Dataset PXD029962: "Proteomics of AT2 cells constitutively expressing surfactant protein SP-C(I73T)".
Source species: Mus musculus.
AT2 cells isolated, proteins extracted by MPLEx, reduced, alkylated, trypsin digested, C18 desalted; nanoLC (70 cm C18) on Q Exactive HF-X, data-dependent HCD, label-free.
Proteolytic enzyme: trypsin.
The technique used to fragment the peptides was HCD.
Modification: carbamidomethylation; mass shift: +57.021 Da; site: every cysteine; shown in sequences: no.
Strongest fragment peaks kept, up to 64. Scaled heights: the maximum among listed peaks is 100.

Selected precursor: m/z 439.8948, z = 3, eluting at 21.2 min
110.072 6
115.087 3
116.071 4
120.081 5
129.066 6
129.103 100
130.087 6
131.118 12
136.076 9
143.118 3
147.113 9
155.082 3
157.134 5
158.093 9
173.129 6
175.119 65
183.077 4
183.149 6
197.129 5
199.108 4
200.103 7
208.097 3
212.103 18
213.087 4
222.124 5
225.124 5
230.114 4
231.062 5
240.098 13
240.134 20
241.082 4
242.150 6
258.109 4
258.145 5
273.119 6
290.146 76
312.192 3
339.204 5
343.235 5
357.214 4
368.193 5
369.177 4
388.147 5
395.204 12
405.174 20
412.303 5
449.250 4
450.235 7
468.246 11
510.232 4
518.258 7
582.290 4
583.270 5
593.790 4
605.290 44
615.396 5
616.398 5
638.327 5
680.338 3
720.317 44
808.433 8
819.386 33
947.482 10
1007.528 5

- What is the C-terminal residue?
  Arginine (R).

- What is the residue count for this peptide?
  11 amino acid residues.

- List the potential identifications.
  1. IQEKVDSIDDR (high)

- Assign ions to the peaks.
  290.146: y2, 175.119: y1, 720.317: y6, 605.290: y5, 819.386: y7, 405.174: y3, 240.134: internal EK-18, 240.098: internal QE-18, 947.482: y8, 158.093: y1-17, 518.258: y4, 242.150: b2, 273.119: y2-17, 258.145: internal EK, 225.124: b2-17, 388.147: y3-17, 231.062: internal DD, 339.204: internal EKV-18, 230.114: internal QE-28, 593.790: y10-18^2, 258.109: internal QE, 357.214: internal EKV